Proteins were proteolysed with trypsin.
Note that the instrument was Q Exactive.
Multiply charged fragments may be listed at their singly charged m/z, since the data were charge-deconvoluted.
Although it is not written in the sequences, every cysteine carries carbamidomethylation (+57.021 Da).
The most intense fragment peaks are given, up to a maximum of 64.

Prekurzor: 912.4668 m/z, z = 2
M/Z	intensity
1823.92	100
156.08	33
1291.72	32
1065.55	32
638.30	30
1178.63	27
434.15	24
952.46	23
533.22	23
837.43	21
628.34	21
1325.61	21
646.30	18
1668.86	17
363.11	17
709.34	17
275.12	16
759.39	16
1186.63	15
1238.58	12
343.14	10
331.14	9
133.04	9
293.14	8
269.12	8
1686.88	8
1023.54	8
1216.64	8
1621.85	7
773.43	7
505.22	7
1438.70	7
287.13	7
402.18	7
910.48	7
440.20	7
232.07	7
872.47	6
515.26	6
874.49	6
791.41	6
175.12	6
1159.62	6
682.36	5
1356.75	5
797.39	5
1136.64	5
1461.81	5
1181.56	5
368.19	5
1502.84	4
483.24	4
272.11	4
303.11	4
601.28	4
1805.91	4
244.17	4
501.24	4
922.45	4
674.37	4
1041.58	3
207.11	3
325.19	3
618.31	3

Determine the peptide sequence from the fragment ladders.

The precursor has m/z 912.4668 and charge 2+, which gives a neutral mass of 1822.919 Da.

y series, read from the C-terminus, starting from water plus a proton (19.018):
y1 156.08: +137.06 = H
y2 293.14: +137.06 = H
y3 440.20: +147.06 = F
y5 638.30: +198.10 = a mass that would fit P + T
y6 709.34: +71.04 = A
y7 837.43: +128.09 = K
y8 952.46: +115.03 = D
y9 1065.55: +113.09 = L/I
y10 1178.63: +113.08 = L/I
y11 1291.72: +113.09 = L/I
y13 1461.81: +170.09 = a mass that would fit A + V, or G + L/I
y14 1621.85: +160.04 = C(+57.02)
MH+ - last y ion: 202.08 = a mass that would fit A + M, or D + S, or T + T

b-ion series, N-terminus onward, starting at 1.007 (a proton):
b ion 363.11: +362.10 = a gap that this step does not resolve
b ion 434.15: +71.04 = A
b ion 533.22: +99.07 = V
b ion 646.30: +113.08 = L/I
b ion 759.39: +113.09 = L/I
b ion 872.47: +113.08 = L/I
b ion 1186.63: +314.16 = a mass that would fit K + W
b ion 1668.86: +482.23 = a gap that this step does not resolve
End of the b ladder to MH+ - H2O: 137.06 = H

The steps fix (202.08 Da)CAVLLLDKA(198.10 Da)FHH, where a mass stands for residues that they leave open. I and L are not distinguished.

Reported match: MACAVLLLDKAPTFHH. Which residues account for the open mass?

MA accounts for the 202.08 gap (calc. 202.078).
PT accounts for the 198.10 gap (calc. 198.100).
Total: 1822.922 Da calculated, 1822.919 Da from the precursor.

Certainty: 99%
Identified fragments: 133.04 immonium C(cam), 156.08 y1, 232.07 int. AC, 275.12 y2-H2O, 293.14 y2, 303.11 int. ACA, 331.14 int. CAV, 363.11 b3, 402.18 int. ACAV, 434.15 b4, 440.20 y3, 483.24 int. PTFH, 505.22 a5, 533.22 b5, 618.31 a6, 638.30 y5, 646.30 b6, 709.34 y6, 759.39 b7, 837.43 y7, 872.47 b8, 952.46 y8, 1065.55 y9, 1178.63 y10, 1186.63 b11, 1291.72 y11, 1461.81 y13, 1621.85 y14, 1668.86 b15, 1823.92 prec